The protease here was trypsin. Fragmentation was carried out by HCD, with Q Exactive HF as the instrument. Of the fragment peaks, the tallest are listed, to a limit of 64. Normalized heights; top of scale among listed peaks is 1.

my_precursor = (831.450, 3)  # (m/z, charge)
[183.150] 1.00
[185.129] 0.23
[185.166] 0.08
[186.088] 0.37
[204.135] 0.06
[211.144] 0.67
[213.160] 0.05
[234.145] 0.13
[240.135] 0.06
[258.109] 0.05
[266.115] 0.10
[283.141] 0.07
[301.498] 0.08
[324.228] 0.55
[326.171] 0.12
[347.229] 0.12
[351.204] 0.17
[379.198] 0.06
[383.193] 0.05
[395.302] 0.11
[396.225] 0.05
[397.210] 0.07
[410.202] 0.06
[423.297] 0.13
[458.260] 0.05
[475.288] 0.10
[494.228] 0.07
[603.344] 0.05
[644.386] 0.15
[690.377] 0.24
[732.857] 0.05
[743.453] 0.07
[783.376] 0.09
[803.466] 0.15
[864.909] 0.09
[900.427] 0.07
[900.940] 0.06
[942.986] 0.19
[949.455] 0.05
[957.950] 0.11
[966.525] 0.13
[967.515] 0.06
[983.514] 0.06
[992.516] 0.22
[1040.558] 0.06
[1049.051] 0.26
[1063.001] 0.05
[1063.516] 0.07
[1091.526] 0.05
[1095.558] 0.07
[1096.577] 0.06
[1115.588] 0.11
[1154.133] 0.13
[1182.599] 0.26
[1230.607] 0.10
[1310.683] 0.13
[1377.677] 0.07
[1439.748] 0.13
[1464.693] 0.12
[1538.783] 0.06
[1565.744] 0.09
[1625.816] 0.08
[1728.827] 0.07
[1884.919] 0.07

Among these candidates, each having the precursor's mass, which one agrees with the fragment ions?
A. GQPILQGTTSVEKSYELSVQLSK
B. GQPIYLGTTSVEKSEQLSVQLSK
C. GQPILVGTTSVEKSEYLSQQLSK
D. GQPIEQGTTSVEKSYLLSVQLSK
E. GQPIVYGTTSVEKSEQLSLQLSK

Answer: C (GQPILVGTTSVEKSEYLSQQLSK).

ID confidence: 99%
Peak labels:
186.088,b2
234.145,y2
266.115,b3-NH3
283.141,b3
324.228,internal-PIL
347.229,y3
379.198,b4-NH3
396.225,b4
423.297,internal-PILV
458.260,y4-NH3
475.288,y4
603.344,y5
690.377,y6
803.466,y7
942.986,y17^2
966.525,y8
983.514,y18-H2O^2
992.516,y18^2
1040.558,y19-NH3^2
1049.051,y19^2
1095.558,y9
1096.577,y20-H2O^2
1154.133,y21^2
1182.599,y10
1310.683,y11
1439.748,y12
1538.783,y13
1625.816,y14